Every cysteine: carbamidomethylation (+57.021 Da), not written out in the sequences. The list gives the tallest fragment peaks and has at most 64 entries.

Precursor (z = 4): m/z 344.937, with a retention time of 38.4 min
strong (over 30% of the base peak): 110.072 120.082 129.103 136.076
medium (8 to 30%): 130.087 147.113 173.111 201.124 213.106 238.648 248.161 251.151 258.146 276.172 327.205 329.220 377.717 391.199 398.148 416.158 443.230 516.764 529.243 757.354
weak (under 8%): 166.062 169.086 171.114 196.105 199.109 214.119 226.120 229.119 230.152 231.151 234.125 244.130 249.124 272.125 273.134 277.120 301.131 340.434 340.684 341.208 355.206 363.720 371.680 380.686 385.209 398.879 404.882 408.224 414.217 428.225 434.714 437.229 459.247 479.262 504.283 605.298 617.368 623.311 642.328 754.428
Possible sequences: {"FKDIIHYDPTK": "99%"}
Chemical formula: C65H97N15O18; Calculated mass: 1375.7136 Da; Backbone bonds with an ion: 9 of 10; Protein: Nucleolar protein 8 (NOL8, Q76FK4); Position in protein: 941-951; Measured neutral mass: 1375.719 Da
Ion assignments: 147.113: y1+ +K, 248.161: y2+ +T, 173.111: y3++ +P, 623.311: y5+ +YD, 380.686: y6++ +H, 437.229: y7++ +I, 276.172: b2+ +FK, 391.199: b3+ +D, 196.105: b3++, 504.283: b4+ +I, 617.368: b5+ +I, 754.428: b6+ +H, 377.717: b6++, 459.247: b7++ +Y, 516.764: b8++ +D, 129.103: y1-H2O+, 130.087: y1-NH3+, 230.152: y2-H2O+, 327.205: y3-H2O+, 605.298: y5-H2O+, 371.680: y6-H2O++, 428.225: y7-H2O++, 244.130: b4-NH3++, 340.434: precursor-H2O++++, 340.684: precursor-NH3++++, 171.114: internal PT-CO, 199.109: internal PT, 201.124: internal DI-CO, 229.119: internal DI, 251.151: internal IH, 273.134: internal HY-CO, 301.131: internal HY, 414.217: internal IHY, 416.158: internal HYD, 479.262: internal DIIH, 529.243: internal IHYD, 110.072: imm. H, 120.082: imm. F, 136.076: imm. Y

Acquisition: organism=Homo sapiens. The enzyme used for digestion was trypsin. The data were collected using HCD fragmentation.